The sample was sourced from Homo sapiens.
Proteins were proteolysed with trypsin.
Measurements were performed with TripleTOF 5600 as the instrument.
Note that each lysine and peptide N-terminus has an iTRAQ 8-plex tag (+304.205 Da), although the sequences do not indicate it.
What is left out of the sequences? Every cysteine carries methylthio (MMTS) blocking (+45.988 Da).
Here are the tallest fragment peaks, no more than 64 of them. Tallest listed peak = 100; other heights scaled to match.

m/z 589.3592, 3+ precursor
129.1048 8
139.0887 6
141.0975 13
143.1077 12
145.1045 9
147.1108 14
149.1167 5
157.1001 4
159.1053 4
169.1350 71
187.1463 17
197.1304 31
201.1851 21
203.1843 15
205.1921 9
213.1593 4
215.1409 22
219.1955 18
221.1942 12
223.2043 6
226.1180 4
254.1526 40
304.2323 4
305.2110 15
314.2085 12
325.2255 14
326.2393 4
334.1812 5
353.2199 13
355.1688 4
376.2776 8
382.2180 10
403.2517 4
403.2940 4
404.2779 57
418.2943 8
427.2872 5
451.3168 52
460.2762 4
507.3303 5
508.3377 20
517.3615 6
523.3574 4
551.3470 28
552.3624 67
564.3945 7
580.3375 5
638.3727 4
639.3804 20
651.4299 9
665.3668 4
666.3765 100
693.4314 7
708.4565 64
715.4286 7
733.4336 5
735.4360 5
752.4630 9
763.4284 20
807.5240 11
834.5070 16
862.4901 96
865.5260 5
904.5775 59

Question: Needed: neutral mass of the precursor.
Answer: Neutral mass: 1765.056 Da; formula: (m/z − 1.00728) × 3.

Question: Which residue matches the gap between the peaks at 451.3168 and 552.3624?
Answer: Between the peaks lies a gap of 101.0456, matching threonine (T), for which the residue mass is 101.0477.

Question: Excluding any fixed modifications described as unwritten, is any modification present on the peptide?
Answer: No.

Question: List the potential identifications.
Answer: VFDPVPVGVTK
Assignment confidence: almost certain, 99%
Also possible: none

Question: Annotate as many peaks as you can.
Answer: 305.2110 = intact tag, 353.2199 = internal VPVG, 404.2779 = b1+, 451.3168 = y1+, 523.3574 = a2+, 551.3470 = b2+, 552.3624 = y2+, 638.3727 = a3+, 651.4299 = y3+, 666.3765 = b3+, 708.4565 = y4+, 735.4360 = a4+, 763.4284 = b4+, 807.5240 = y5+, 862.4901 = b5+, 904.5775 = y6+

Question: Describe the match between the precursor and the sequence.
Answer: Referenced to the computed m/z of 589.3606, the error is -2.4 ppm.